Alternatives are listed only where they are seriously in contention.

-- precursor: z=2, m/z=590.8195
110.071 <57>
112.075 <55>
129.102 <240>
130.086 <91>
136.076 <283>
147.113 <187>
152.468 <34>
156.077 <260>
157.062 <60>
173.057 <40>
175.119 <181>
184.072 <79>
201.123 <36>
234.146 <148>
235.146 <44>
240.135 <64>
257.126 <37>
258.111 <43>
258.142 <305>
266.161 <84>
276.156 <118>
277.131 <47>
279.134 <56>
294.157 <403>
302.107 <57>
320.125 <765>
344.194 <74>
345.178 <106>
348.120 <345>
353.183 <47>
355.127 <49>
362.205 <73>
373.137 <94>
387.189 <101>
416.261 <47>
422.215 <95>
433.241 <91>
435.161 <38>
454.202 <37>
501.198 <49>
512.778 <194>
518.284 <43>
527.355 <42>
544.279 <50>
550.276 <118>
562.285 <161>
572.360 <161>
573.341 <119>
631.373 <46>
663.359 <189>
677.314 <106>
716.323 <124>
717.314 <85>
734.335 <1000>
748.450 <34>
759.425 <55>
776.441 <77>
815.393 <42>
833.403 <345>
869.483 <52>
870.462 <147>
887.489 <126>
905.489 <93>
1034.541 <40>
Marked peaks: 147.113 -> y1 +K | 276.156 -> y2 +E | 518.284 -> y4 +LE | 631.373 -> y5 +L | 759.425 -> y6 +Q | 887.489 -> y7 +Q | 512.778 -> y8++ +H | 294.157 -> b2 +K(+27.99)H | 422.215 -> b3 +Q | 550.276 -> b4 +Q | 663.359 -> b5 +L | 776.441 -> b6 +L | 905.489 -> b7 +E | 1034.541 -> b8 +E | 130.086 -> y1-NH3 | 258.142 -> y2-H2O | 387.189 -> y3-H2O | 869.483 -> y7-H2O | 870.462 -> y7-NH3 | 277.131 -> b2-NH3 | 129.102 -> a1 | 266.161 -> a2 | 748.450 -> a6 | 110.071 -> imm H
Possible identities:
- K(+27.99)HQQLLEEK | 90%
Modified residues: formylation on K1
Cleavages seen: 8 of 8
Observed mass: 1179.624 Da

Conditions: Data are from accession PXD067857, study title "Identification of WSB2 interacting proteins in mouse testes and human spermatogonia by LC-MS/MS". Species listed for the study: Homo sapiens and Mus musculus. The sample: material: testis lysate; treatment: control IgG pull-down. Enzyme used for proteolysis: trypsin. Tandem mass spectra were obtained on Orbitrap Fusion Lumos. Peaks come from MaxQuant's processed lists, in which most multiply charged fragments are given as 1+.